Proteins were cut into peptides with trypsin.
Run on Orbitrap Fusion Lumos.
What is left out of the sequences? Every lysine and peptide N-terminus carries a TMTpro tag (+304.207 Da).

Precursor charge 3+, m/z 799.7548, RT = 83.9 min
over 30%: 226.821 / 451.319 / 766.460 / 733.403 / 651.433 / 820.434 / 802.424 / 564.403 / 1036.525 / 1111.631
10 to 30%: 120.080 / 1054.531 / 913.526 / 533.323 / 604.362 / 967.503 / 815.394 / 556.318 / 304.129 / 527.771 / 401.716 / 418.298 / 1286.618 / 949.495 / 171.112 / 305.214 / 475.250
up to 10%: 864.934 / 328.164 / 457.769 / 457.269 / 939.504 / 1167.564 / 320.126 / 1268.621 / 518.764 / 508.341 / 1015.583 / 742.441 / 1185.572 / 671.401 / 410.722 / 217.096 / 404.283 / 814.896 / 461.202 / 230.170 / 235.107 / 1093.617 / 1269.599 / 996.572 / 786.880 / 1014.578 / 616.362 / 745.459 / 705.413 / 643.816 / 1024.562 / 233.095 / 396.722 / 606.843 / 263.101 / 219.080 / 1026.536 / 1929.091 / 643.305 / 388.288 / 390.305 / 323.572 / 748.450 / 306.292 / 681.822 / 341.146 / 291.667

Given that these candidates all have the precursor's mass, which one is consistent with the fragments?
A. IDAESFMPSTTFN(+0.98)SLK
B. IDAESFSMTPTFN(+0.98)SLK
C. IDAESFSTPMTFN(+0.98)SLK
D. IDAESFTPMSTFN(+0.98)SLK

Choose B, IDAESFSMTPTFN(+0.98)SLK.

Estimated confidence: 99%
Fragment annotation: imm(F) = 120.080; int. SF-H2O = 217.096; int. SM = 219.080; int. MT = 233.095; int. SF = 235.107; int. FN(+0.98) = 263.101; tag ion = 305.214; int. SMT = 320.126; a1+ = 390.305; b1+ = 418.298; y1+ = 451.319; y5++ = 457.269; y5++ M+1 = 457.769; int. PTFN(+0.98) = 461.202; b2+ = 533.323; y7++ = 556.318; y2+ = 564.403; b3+ = 604.362; y8++ = 606.843; y3+ = 651.433; a4+ = 705.413; b4+ = 733.403; y4-H2O+ = 748.450; y4+ = 766.460; b5-H2O+ = 802.424; b5+ = 820.434; y5+ = 913.526; a6+ = 939.504; b6-H2O+ = 949.495; b6+ = 967.503; y6-H2O+ = 996.572; y6+ = 1014.578; a7+ = 1026.536; b7-H2O+ = 1036.525; b7+ = 1054.531; y7-H2O+ = 1093.617; y7+ = 1111.631; b8-H2O+ = 1167.564; b8+ = 1185.572; b9-H2O+ = 1268.621; b9+ = 1286.618